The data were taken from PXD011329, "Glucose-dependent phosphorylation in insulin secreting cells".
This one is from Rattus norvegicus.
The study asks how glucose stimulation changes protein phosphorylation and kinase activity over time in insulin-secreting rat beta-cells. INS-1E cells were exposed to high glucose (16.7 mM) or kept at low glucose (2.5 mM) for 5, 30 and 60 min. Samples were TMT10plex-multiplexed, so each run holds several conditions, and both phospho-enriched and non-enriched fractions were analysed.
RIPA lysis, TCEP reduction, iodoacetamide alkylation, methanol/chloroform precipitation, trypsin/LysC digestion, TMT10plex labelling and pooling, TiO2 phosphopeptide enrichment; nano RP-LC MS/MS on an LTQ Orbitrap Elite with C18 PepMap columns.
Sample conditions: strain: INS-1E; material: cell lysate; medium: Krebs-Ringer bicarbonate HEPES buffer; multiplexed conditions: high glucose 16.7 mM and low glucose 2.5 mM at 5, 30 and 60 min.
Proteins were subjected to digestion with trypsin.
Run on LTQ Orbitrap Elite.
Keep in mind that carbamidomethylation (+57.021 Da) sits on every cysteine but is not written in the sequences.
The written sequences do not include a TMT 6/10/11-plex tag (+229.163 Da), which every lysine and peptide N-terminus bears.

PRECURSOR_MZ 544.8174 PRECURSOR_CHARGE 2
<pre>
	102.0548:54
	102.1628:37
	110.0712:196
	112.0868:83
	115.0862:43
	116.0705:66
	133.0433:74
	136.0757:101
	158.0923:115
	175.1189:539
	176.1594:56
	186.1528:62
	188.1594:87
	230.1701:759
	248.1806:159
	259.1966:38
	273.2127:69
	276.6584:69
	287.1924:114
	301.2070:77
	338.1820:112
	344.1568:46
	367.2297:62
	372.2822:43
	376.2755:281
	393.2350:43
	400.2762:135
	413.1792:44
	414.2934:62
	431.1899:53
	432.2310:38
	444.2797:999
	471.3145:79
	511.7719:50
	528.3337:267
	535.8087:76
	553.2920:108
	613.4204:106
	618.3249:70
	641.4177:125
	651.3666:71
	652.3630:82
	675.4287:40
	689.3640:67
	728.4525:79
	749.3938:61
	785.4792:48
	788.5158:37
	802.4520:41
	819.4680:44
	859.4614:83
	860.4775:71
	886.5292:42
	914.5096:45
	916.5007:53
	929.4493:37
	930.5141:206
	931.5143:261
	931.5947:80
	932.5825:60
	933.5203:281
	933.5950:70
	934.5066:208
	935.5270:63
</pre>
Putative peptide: GLAGISGER 99%
Mods: only the fixed ones | Monoisotopic mass: 1087.6189 Da | Precursor mass error: +1.3 ppm | Explained intensity: 37% | Backbone bonds with an ion: 8 of 8 | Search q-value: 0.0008 | Stretches of unproven order: none
Ions assigned:
- 102.0548: imm(E)
- 112.0868: imm(R-NH3)
- 158.0923: y1-NH3
- 175.1189: y1
- 230.1701: tag ion
- 259.1966: a1
- 287.1924: b1
- 344.1568: y3-NH3
- 372.2822: a2
- 400.2762: b2
- 431.1899: y4-NH3
- 471.3145: b3
- 528.3337: b4
- 535.8087: parent-H2O^2+
- 618.3249: y6
- 641.4177: b5
- 689.3640: y7
- 728.4525: b6
- 785.4792: b7
- 802.4520: y8
- 914.5096: b8